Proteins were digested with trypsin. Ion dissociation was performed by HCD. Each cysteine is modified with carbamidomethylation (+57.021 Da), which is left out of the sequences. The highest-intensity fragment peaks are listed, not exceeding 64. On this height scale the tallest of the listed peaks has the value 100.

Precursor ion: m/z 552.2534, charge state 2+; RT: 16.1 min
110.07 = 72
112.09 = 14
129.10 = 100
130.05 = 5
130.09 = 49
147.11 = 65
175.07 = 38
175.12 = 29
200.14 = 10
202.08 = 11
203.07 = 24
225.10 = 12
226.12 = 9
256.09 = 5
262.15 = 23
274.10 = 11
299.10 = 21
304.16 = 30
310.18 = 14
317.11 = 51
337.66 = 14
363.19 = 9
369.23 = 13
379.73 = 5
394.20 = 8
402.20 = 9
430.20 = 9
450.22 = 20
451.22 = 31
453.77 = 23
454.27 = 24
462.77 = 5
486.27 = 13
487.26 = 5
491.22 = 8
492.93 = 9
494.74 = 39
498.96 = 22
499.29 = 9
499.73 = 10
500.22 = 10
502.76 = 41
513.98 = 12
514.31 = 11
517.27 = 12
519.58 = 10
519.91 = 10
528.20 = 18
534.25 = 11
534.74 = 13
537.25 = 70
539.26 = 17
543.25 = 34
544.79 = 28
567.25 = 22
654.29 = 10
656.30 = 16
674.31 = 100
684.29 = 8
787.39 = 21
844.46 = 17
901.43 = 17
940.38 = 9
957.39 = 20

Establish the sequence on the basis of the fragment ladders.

In neutral form, the 2+ precursor at m/z 552.2534 has a mass of 1102.492 Da.

The y series is read from the C-terminus and starts from water plus a proton (19.018):
y1 147.11: +128.09 = K
y3 363.19: +216.08 = a gap, perhaps D + T, or E + S
y4 450.22: +87.03 = S
y5 537.25: +87.03 = S
y6 674.31: +137.06 = H
y7 787.39: +113.08 = L/I
y8 901.43: +114.04 = N
Spacing between the final y ion and MH+: 202.07 = a gap, perhaps A + M, or D + S

b series, N-terminal residue first, counted from a proton (1.007):
b2 203.07: +202.06 = a gap, perhaps A + M, or D + S
b3 317.11: +114.04 = N
b4 430.20: +113.09 = L/I
b5 567.25: +137.05 = H
b6 654.29: +87.04 = S
b(n) 957.39: +303.10 = an unread stretch
Beyond the last b ion, up to the whole peptide (MH+, less water): 128.10 = K

Reading, N- to C-terminus: [202.06 Da]NLHSS[216.08 Da]K (unresolved stretches are given as masses). Mass does not tell L from I, so L stands for either.

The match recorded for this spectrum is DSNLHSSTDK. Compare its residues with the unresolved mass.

202.06: DS, 202.059 by calculation
216.08: TD, 216.075 by calculation
Calculated mass 1102.489 Da; observed 1102.492 Da.

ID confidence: almost certain
Peak assignments: y_1 = 147.11 | y_3 = 363.19 | y_4 = 450.22 | y_5 = 537.25 | y_6 = 674.31 | y_6++ = 337.66 | y_7 = 787.39 | y_7++ = 394.20 | y_8 = 901.43 | y_8++ = 451.22 | y_9++ = 494.74 | b_2 = 203.07 | b_3 = 317.11 | b_4 = 430.20 | b_5 = 567.25 | b_6 = 654.29 | b_9 = 957.39 | y_1-H2O = 129.10 | y_1-NH3 = 130.09 | y_6-H2O = 656.30 | b_3-H2O = 299.10 | b_9-NH3 = 940.38 | a_2 = 175.07 | a_4 = 402.20 | a_5 = 539.26 | p-H2O++ = 543.25 | int. SN = 202.08 | int. HS = 225.10 | immonium H = 110.07